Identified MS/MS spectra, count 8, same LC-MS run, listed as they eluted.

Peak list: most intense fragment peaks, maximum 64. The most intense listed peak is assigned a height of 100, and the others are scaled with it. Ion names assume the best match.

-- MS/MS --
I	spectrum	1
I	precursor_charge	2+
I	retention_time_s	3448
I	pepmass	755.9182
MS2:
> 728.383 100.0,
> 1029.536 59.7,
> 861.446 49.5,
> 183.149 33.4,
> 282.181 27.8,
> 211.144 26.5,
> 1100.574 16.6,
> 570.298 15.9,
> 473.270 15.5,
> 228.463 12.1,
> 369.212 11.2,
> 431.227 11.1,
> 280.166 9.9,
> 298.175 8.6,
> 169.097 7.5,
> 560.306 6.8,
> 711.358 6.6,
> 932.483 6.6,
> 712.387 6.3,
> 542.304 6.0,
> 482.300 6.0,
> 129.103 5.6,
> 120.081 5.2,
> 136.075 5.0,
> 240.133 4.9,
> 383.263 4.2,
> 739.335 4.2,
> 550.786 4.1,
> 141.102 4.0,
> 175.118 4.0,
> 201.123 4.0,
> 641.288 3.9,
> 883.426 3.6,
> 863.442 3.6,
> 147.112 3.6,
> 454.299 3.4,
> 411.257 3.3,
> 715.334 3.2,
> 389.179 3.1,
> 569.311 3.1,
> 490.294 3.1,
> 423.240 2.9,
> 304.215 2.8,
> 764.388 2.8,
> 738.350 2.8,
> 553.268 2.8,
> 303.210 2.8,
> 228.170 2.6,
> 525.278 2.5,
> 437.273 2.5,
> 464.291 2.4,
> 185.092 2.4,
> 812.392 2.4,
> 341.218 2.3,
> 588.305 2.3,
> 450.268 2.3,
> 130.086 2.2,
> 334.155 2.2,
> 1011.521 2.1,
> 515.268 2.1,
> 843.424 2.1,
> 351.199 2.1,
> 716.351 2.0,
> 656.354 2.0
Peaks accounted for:
147.112 → y1+ +K
473.270 → y5+
560.306 → y6+ +S
764.388 → y8+ +GF
861.446 → y9+ +P
431.227 → y9++
932.483 → y10+ +A
1029.536 → y11+ +P
515.268 → y11++
1100.574 → y12+ +A
550.786 → y12++
201.123 → b2+ +LS
298.175 → b3+ +P
411.257 → b4+ +I
482.300 → b5+ +A
129.103 → y1-H2O+
130.086 → y1-NH3+
843.424 → y9-H2O+
1011.521 → y11-H2O+
280.166 → b3-H2O+
464.291 → b5-H2O+
383.263 → a4+
454.299 → a5+
240.133 → internal-APA
282.181 → internal-PIA
369.212 → internal-SPIA
389.179 → internal-PGFS
450.268 → internal-PIAPA
120.081 → immonium F
Candidate sequences:
* LSPIAPAPGFSPSAAK (99%)
Elemental formula: C70H111N17O20 | Theoretical neutral mass: 1509.8191 Da | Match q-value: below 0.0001 | Species: Homo sapiens

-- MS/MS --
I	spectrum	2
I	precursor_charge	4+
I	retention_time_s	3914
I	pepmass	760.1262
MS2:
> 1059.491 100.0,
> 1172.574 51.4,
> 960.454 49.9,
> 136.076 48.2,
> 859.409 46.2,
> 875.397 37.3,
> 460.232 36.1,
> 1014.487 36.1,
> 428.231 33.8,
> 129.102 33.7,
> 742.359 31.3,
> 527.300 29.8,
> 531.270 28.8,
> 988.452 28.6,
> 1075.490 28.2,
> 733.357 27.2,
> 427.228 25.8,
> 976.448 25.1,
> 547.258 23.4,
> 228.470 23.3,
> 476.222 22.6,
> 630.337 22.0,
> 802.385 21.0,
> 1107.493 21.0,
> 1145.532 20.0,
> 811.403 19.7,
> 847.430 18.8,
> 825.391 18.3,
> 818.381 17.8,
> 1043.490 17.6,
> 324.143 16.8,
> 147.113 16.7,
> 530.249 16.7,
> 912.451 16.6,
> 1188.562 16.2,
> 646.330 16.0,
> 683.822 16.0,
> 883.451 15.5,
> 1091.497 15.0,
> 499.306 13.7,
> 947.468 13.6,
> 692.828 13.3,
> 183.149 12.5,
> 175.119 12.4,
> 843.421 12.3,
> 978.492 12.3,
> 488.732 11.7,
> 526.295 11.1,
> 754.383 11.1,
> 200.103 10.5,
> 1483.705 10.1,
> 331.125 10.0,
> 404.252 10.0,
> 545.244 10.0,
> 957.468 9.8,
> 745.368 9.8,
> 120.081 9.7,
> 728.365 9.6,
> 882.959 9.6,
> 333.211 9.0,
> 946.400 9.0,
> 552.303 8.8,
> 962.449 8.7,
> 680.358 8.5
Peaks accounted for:
147.113 → y1+ +K
552.303 → y4+ +EYL
680.358 → y5+ +Q
843.421 → y6+ +Y
957.468 → y7+ +N
1014.487 → y8+ +G
1145.532 → y9+ +M
692.828 → b12++
1483.705 → b13+ +V
742.359 → b13++
847.430 → b15++ +PI
882.959 → b16++ +A
129.102 → y1-H2O+
1043.490 → b9-H2O+
683.822 → b12-H2O++
733.357 → b13-H2O++
120.081 → immonium F
136.076 → immonium Y
Candidate sequences:
* FLKGQDEDQVHSVPIAQMGNYQEYLK (90%)
Elemental formula: C135H205N35O43S | Theoretical neutral mass: 3036.4651 Da | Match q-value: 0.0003 | Species: Homo sapiens

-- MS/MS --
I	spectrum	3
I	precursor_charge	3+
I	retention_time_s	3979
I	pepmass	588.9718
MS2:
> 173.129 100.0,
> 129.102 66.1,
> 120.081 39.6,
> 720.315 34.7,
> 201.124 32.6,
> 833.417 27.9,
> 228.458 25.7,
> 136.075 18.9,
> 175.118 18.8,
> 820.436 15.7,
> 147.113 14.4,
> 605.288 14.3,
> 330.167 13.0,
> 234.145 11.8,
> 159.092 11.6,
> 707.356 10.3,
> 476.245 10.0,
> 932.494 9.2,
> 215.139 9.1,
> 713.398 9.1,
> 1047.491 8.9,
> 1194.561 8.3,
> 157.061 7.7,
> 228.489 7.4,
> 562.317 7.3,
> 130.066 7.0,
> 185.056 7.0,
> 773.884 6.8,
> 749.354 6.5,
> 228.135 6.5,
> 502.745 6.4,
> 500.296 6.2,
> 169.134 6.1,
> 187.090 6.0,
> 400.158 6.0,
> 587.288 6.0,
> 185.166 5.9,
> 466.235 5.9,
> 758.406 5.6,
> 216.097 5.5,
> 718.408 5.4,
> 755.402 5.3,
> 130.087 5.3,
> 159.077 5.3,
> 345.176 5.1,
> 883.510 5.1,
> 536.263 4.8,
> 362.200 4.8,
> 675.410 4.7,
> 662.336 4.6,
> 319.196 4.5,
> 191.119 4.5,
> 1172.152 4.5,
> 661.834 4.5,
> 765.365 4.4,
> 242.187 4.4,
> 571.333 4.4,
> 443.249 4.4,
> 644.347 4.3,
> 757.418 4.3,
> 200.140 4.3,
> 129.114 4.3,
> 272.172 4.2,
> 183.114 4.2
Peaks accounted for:
147.113 → y1+ +K
234.145 → y2+ +S
362.200 → y3+ +Q
476.245 → y4+ +N
605.288 → y5+ +E
720.315 → y6+ +D
1047.491 → y9+ +DVL
1194.561 → y10+ +F
661.834 → y11++ +K
201.124 → b2+ +SL
330.167 → b3+ +E
443.249 → b4+ +L
718.408 → b6+ +KF
932.494 → b8+ +DV
129.102 → y1-H2O+
130.087 → y1-NH3+
345.176 → y3-NH3+
587.288 → y5-H2O+
773.884 → y13-H2O++
183.114 → b2-H2O+
173.129 → a2+
216.097 → internal-QS
242.187 → internal-LK
120.081 → immonium F
662.336 → y11++ M+1
Candidate sequences:
* SLELKFDVLDENQSK (99%)
Elemental formula: C77H125N19O28 | Theoretical neutral mass: 1763.8941 Da | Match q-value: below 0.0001 | Species: Homo sapiens

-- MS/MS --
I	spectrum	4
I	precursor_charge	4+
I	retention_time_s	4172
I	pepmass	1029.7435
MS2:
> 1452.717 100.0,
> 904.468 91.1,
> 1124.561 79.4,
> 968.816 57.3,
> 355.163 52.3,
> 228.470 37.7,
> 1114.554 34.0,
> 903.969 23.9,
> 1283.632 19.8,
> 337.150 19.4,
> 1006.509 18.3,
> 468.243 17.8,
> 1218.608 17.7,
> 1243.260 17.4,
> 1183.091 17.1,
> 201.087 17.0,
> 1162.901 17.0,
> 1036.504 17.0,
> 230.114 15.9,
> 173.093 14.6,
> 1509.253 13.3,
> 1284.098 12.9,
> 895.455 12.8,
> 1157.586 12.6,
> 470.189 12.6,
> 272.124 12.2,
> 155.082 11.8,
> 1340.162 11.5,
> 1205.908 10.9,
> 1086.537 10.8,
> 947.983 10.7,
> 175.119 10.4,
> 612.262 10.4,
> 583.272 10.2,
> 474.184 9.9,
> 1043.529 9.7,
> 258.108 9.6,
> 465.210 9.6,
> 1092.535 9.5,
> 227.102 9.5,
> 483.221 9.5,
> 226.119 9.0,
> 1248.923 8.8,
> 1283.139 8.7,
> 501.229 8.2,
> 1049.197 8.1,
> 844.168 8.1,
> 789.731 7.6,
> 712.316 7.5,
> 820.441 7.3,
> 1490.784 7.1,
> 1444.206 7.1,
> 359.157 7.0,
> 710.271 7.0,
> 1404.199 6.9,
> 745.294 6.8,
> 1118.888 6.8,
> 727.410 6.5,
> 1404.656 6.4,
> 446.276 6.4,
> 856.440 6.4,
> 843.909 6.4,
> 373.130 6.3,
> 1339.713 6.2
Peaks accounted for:
175.119 → y1+ +R
727.410 → y12++
820.441 → y14++ +GE
1036.504 → y18++
1114.554 → y20++ +GV
1183.091 → y21++ +H
1218.608 → y22++ +A
1283.139 → y23++ +E
1404.199 → y25++ +EL
1452.717 → y26++ +P
968.816 → y26+++
1509.253 → y27++ +L
1006.509 → y27+++
1049.197 → y28+++ +Q
1124.561 → y30+++ +PE
1162.901 → y31+++ +D
1205.908 → y32+++ +E
201.087 → b2+ +EA
272.124 → b3+ +A
501.229 → b5+ +TQ
745.294 → b7+ +ED
1444.206 → y26-NH3++
355.163 → b4-H2O+
483.221 → b5-H2O+
612.262 → b6-H2O+
173.093 → a2+
227.102 → internal-PE
230.114 → internal-TQ
258.108 → internal-QE
359.157 → internal-TQE
468.243 → internal-PEQL
470.189 → internal-QEDP
474.184 → internal-TQED
1283.632 → y23++ M+1
Candidate sequences:
* EAATQEDPEQLPELEAHGVSESEGEERPVAEEEILLR (90%)
Elemental formula: C173H275N47O69 | Theoretical neutral mass: 4114.9455 Da | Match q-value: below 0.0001 | Species: Homo sapiens

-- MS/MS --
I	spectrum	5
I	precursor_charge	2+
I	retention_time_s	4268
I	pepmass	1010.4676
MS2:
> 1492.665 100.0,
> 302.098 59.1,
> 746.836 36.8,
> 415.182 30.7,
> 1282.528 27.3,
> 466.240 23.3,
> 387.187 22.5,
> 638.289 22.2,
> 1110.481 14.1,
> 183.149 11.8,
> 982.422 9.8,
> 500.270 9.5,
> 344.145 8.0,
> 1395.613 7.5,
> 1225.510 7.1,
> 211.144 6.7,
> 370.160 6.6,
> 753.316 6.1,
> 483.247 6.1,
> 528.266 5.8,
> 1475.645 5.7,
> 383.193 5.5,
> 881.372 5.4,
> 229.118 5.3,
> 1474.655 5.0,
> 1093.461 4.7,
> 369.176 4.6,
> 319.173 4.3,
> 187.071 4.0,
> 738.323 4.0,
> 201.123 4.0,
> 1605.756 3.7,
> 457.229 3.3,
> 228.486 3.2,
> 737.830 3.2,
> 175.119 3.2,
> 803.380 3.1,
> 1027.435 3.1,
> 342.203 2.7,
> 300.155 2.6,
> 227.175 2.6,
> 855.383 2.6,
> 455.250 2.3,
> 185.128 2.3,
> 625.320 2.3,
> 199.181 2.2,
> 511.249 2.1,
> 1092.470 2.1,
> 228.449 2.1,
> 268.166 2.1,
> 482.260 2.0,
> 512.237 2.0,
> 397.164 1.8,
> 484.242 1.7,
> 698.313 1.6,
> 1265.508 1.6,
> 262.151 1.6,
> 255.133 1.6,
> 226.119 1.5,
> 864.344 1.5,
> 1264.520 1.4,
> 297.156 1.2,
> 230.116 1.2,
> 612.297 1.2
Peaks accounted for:
175.119 → y1+ +R
262.151 → y2+ +S
319.173 → y3+ +G
466.240 → y4+ +F
638.289 → y6+ +GD
753.316 → y7+ +D
881.372 → y8+ +Q
982.422 → y9+ +T
1110.481 → y10+ +Q
1225.510 → y11+ +D
1282.528 → y12+ +G
1395.613 → y13+ +L
698.313 → y13++
1492.665 → y14+ +P
746.836 → y14++
1605.756 → y15+ +L
803.380 → y15++
187.071 → b2+ +AD
302.098 → b3+ +D
415.182 → b4+ +L
528.266 → b5+ +L
625.320 → b6+ +P
864.344 → y8-NH3+
1092.470 → y10-H2O+
1093.461 → y10-NH3+
1264.520 → y12-H2O+
1265.508 → y12-NH3+
1474.655 → y14-H2O+
1475.645 → y14-NH3+
737.830 → y14-H2O++
738.323 → y14-NH3++
387.187 → a4+
500.270 → a5+
183.149 → internal-LP-CO
199.181 → internal-LL-CO
201.123 → internal-DL-CO
211.144 → internal-LP
227.175 → internal-LL
229.118 → internal-DL
268.166 → internal-PLG
342.203 → internal-DLL
344.145 → internal-DDL
383.193 → internal-PLGD
457.229 → internal-DDLL
511.249 → internal-PLGDQ
612.297 → internal-PLGDQT
Candidate sequences:
* ADDLLPLGDQTQDGDFGSR (99%)
Elemental formula: C84H130N24O34 | Theoretical neutral mass: 2018.9181 Da | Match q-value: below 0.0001 | Species: Homo sapiens

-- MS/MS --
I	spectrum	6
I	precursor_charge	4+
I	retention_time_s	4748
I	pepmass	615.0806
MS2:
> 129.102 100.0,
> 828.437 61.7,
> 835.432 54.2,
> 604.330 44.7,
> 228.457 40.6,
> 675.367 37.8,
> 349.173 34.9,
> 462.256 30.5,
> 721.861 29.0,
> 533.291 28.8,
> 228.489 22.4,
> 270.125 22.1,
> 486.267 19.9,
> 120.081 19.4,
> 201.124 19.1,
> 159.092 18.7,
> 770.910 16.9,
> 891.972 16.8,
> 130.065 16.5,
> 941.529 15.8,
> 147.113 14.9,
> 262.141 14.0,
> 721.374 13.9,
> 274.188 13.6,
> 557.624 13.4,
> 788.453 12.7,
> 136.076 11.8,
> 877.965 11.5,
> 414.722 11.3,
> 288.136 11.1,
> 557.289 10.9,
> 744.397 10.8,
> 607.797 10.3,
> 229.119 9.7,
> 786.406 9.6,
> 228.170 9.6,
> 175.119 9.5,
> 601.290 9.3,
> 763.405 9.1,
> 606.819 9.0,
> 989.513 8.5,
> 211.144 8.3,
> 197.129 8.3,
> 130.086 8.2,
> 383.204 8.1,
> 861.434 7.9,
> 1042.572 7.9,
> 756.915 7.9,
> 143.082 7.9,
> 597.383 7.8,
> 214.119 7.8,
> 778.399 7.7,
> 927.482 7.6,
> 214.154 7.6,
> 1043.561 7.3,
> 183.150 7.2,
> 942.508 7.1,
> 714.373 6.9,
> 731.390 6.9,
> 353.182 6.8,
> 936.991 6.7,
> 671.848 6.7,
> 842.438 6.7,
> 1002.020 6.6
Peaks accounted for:
147.113 → y1+ +K
262.141 → y2+ +D
349.173 → y3+ +S
462.256 → y4+ +L
533.291 → y5+ +A
604.330 → y6+ +A
675.367 → y7+ +A
788.453 → y8+ +L
763.405 → y14++
936.991 → y17++ +SLF
228.170 → b2+ +VK
721.374 → b12++
770.910 → b13++ +V
835.432 → b14++ +E
557.289 → b14+++
891.972 → b15++ +L
927.482 → b16++ +A
129.102 → y1-H2O+
130.086 → y1-NH3+
211.144 → b2-NH3+
989.513 → b18-H2O++
143.082 → internal-AA
201.124 → internal-SL
214.119 → internal-AAA
229.119 → internal-DL
120.081 → immonium F
557.624 → b14+++ M+1
Candidate sequences:
* VKDLESLFHRSEVELAAALSDK (99%)
Elemental formula: C108H177N29O36 | Theoretical neutral mass: 2456.2911 Da | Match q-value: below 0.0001 | Species: Homo sapiens

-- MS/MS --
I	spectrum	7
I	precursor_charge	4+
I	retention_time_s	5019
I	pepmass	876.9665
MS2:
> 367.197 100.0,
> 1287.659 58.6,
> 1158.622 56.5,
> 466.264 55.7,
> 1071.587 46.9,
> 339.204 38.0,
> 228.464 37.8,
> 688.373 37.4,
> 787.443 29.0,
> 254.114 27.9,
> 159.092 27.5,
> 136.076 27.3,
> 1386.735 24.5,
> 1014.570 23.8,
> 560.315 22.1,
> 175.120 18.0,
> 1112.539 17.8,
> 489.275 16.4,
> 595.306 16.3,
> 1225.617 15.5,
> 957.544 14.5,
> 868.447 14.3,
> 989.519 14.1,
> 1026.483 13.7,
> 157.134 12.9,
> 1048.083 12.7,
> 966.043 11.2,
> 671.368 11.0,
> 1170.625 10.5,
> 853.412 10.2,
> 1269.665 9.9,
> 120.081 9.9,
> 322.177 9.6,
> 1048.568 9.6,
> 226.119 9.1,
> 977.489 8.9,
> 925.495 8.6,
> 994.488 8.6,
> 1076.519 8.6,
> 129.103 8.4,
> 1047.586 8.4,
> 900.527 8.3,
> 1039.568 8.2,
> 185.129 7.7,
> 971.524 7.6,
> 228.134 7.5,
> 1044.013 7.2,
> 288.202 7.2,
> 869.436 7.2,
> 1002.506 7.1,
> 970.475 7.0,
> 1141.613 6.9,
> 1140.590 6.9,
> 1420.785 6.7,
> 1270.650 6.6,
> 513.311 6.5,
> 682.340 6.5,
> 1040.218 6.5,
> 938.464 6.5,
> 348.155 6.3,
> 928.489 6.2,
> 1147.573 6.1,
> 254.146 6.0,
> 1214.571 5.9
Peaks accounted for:
671.368 → y6+
1170.625 → y10+
1420.785 → y12+ +HI
966.043 → y17++
1047.586 → y18++ +Y
185.129 → b2+ +AL
1112.539 → b10+
1225.617 → b11+ +L
129.103 → y1-H2O+
900.527 → y16-NH3++
957.544 → y17-NH3++
157.134 → a2+
136.076 → immonium Y
159.092 → immonium W
1048.083 → y18++ M+1
Candidate sequences:
* ALELDRNNADLWYNLAIVHIELKEPNEALK (90%)
Elemental formula: C158H250N42O48 | Theoretical neutral mass: 3503.8413 Da | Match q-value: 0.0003 | Species: Homo sapiens

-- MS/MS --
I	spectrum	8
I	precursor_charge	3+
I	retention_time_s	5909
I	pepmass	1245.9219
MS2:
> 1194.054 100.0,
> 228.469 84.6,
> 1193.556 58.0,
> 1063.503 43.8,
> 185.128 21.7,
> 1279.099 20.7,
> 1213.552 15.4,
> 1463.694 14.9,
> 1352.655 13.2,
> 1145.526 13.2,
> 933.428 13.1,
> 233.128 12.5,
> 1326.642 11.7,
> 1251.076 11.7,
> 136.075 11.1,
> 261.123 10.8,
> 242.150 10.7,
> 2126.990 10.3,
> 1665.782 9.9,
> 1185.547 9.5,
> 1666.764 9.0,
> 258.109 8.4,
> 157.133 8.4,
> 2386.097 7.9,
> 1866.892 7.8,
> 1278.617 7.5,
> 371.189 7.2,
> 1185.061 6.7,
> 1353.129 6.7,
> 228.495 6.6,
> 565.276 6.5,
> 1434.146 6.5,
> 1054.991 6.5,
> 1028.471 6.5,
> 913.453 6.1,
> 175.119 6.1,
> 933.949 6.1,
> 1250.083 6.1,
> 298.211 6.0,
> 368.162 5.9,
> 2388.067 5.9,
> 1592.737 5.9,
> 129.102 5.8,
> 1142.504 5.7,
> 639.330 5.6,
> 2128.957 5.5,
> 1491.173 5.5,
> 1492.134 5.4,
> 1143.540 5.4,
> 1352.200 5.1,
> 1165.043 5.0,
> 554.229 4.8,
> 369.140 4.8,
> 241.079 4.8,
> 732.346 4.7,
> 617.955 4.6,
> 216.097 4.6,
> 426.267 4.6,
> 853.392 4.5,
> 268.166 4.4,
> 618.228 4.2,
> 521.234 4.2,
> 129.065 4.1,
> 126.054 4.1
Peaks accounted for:
175.119 → y1+ +R
1028.471 → y8+
1142.504 → y9+ +N
1213.552 → y10+ +A
1326.642 → y11+ +L
1463.694 → y12+ +H
732.346 → y12++
1665.782 → y14+ +SD
933.428 → y16++ +SL
1063.503 → y18++ +PY
2386.097 → y20+ +PY
1193.556 → y20++
1250.083 → y21++ +I
1278.617 → y22++ +G
1491.173 → y25++ +DYF
185.128 → b2+ +IA
298.211 → b3+ +L
426.267 → b4+ +Q
1054.991 → y18-NH3++
1185.061 → y20-NH3++
853.392 → b8-NH3+
1592.737 → b14-H2O+
157.133 → a2+
268.166 → internal-GIP
368.162 → internal-YFG
371.189 → internal-LQE
136.075 → immonium Y
1194.054 → y20++ M+1
Candidate sequences:
* IALQEEADYFGIPYPYSLSDHLANEMETYSLR (99%)
Elemental formula: C169H247N39O55S | Theoretical neutral mass: 3734.7450 Da | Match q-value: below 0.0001 | Species: Homo sapiens

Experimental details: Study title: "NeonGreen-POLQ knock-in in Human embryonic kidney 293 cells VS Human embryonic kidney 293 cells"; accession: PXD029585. Species: Homo sapiens. Experimental condition: strain: HEK-293T; material: nuclear extract; extract: mNeonGreen-Trap immunoprecipitation. Digestion enzyme: trypsin. Instrument = Orbitrap Exploris 480; fragmentation = HCD.